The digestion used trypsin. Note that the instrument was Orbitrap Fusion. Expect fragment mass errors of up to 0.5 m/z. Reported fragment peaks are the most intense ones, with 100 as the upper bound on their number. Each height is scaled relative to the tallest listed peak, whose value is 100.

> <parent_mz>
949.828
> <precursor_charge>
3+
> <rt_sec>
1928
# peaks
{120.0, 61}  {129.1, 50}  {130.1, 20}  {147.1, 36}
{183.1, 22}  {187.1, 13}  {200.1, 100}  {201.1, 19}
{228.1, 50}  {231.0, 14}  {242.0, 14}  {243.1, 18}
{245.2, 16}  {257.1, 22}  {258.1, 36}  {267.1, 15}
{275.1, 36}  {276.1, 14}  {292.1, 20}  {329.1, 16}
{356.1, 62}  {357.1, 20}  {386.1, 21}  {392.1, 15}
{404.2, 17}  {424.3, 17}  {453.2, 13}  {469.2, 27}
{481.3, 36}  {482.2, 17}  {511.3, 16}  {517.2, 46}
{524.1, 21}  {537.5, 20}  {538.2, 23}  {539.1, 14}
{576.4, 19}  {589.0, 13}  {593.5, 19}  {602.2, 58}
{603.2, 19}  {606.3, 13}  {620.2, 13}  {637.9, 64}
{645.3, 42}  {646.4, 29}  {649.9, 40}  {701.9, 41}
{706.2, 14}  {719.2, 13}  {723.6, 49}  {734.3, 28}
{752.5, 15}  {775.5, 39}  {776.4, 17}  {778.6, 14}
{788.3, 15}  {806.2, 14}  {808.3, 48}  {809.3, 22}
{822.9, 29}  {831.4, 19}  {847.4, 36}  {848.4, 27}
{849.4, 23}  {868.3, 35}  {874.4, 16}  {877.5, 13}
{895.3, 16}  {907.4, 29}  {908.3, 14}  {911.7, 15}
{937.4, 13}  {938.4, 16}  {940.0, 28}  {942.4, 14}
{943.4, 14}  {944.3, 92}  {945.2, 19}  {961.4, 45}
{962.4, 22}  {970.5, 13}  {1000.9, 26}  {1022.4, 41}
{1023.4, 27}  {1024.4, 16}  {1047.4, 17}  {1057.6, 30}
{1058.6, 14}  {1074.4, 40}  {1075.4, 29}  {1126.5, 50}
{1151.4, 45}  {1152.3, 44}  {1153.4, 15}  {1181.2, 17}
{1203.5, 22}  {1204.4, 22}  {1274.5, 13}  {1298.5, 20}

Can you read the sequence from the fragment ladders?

With m/z 949.828 and charge 3+, the precursor has a neutral mass of 2846.462 Da.

The y ions, taken from the C-terminus, build up from water plus a proton (19.018):
y1 147.1: +128.1 = K/Q
y2 275.1: +128.0 = K/Q
y3 404.2: +129.1 = E
y4 517.2: +113.0 = L/I
y5 645.3: +128.1 = K/Q
y6 808.3: +163.0 = Y
y7 907.4: +99.1 = V
y8 1022.4: +115.0 = D
y9 1151.4: +129.0 = E
y10 1298.5: +147.1 = F
Going from the last y ion to the whole peptide (MH+): 1549.0 = a gap, left open

b fragments, read from the N-terminus, starting with one proton (1.007):
b2 228.1: +227.1 = maybe A + R, or K/Q + V, or L/I + N; order not shown
b3 356.1: +128.0 = K/Q
b4 469.2: +113.1 = L/I
b6 734.3: +265.1 = maybe H + K/Q; order not shown
b7 847.4: +113.1 = L/I
b8 961.4: +114.0 = N
b9 1074.4: +113.0 = L/I
b10 1203.5: +129.1 = E

b 1203.5 plus y 1298.5 differs from the neutral mass plus two protons by 346.5 = maybe C(+57.02) + W; order not shown

These steps get as far as (227.1 Da)(K/Q)L(265.1 Da)LNLE(346.5 Da)FEDVY(K/Q)LE(K/Q)(K/Q), leaving the gaps open. L = Leu or Ile.

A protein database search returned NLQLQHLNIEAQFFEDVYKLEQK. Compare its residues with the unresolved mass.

The gap of 227.1 is NL, calculated 227.127.
The gap of 265.1 is QH, calculated 265.117.
The gap of 346.5 is AQF, calculated 346.164.
Calculated mass 2846.460 Da; observed 2846.462 Da.

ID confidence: 0.99
Annotation:
  147.1 y1
  275.1 y2
  404.2 y3
  517.2 y4
  645.3 y5
  808.3 y6
  907.4 y7
  1022.4 y8
  1151.4 y9
  576.4 y9(2+)
  1298.5 y10
  649.9 y10(2+)
  723.6 y11(2+)
  822.9 y13(2+)
  1000.9 y16(2+)
  1057.6 y17(2+)
  1126.5 y18(2+)
  228.1 b2
  356.1 b3
  469.2 b4
  734.3 b6
  847.4 b7
  424.3 b7(2+)
  961.4 b8
  481.3 b8(2+)
  1074.4 b9
  1203.5 b10
  602.2 b10(2+)
  637.9 b11(2+)
  701.9 b12(2+)
  775.5 b13(2+)
  129.1 y1-H2O
  258.1 y2-NH3
  386.1 y3-H2O
  943.4 b8-H2O
  200.1 a2
  120.0 Imm-F
  357.1 b3 iso1
  809.3 y6 iso1
  908.3 y7 iso1
  962.4 b8 iso1
  1023.4 y8 iso1
  1075.4 b9 iso1